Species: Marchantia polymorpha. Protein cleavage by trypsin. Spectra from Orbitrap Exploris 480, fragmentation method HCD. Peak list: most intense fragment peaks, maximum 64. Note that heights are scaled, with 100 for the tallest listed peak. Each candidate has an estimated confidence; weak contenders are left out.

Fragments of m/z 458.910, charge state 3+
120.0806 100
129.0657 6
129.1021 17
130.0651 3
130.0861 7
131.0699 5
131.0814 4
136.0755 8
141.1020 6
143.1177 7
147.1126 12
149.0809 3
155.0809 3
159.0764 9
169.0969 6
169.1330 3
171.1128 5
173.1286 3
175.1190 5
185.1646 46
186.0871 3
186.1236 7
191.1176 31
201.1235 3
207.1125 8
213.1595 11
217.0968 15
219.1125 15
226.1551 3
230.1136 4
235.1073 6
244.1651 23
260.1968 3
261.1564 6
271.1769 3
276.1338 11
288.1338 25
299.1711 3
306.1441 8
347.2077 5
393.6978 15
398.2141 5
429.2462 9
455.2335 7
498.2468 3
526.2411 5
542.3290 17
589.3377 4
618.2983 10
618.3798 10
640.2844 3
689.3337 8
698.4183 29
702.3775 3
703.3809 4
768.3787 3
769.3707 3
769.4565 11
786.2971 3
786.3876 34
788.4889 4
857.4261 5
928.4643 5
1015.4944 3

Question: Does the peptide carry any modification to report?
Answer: Negative.

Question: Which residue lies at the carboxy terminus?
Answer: Lysine, i.e. K.

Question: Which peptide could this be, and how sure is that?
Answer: VIFSAAPAYGHNK
Chance of being right: 99%

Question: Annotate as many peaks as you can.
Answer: 120.0806 -> imm(F), 129.1021 -> y1-18, 130.0861 -> y1-17, 131.0814 -> y2(2+), 136.0755 -> imm(Y), 141.1020 -> int. AP-28, 147.1126 -> y1, 159.0764 -> int. SA, 169.0969 -> int. AP, 185.1646 -> a2, 207.1125 -> int. FS-28, 213.1595 -> b2, 217.0968 -> int. FS-18, 230.1136 -> int. SAA, 235.1073 -> int. FS, 261.1564 -> y2, 288.1338 -> int. FSA-18, 306.1441 -> int. FSA, 393.6978 -> y7(2+), 398.2141 -> y3, 429.2462 -> b4-18, 455.2335 -> y4, 526.2411 -> int. PAYGH, 589.3377 -> b6, 618.2983 -> y5, 640.2844 -> int. PAYGHN, 689.3337 -> y6, 786.3876 -> y7, 857.4261 -> y8, 928.4643 -> y9, 1015.4944 -> y10
Probable co-eluting peptide: FAGVIGQPK [z=2] - 219.1125 -> b2, 244.1651 -> y2, 276.1338 -> b3, 542.3290 -> y5, 698.4183 -> y7, 769.4565 -> y8